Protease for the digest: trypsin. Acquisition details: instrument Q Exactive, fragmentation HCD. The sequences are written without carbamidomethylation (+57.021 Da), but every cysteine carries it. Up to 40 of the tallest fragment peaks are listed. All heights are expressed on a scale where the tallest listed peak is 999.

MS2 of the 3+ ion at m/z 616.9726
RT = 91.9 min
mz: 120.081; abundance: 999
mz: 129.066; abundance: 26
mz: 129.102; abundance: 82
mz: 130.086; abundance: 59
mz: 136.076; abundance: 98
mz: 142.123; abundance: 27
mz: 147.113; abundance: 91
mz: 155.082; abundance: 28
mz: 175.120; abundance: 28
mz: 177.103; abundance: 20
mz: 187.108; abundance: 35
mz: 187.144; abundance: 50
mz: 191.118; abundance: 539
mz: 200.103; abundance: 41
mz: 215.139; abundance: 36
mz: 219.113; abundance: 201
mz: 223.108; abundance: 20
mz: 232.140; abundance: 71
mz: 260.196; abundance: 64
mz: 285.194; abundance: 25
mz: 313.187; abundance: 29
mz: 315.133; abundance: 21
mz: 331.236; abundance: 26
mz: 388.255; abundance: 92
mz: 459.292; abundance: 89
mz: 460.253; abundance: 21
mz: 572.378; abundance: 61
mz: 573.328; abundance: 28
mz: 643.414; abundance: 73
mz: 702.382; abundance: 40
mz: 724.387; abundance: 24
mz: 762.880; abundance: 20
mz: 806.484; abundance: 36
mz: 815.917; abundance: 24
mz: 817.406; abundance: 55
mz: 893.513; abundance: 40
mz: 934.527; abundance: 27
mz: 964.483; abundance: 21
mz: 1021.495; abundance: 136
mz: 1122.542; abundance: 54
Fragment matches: 120.08: imm F | 129.07: internal-AG | 129.10: y1-H2O | 130.09: y1-NH3 | 136.08: imm Y | 147.11: y1 | 191.12: a2 | 200.10: internal-QA | 219.11: b2 | 260.20: y2 | 313.19: internal-ALAG | 331.24: y3 | 388.26: y4 | 459.29: y5 | 572.38: y6 | 643.41: y7 | 806.48: y8 | 815.92: y17++ | 893.51: y9
Sequence: AFAGADTQATSYALAGALK with a sodium ion in place of a proton (+21.982 Da) (unlocalised)
Probability correct: 90%
Observed mass: 1847.896 Da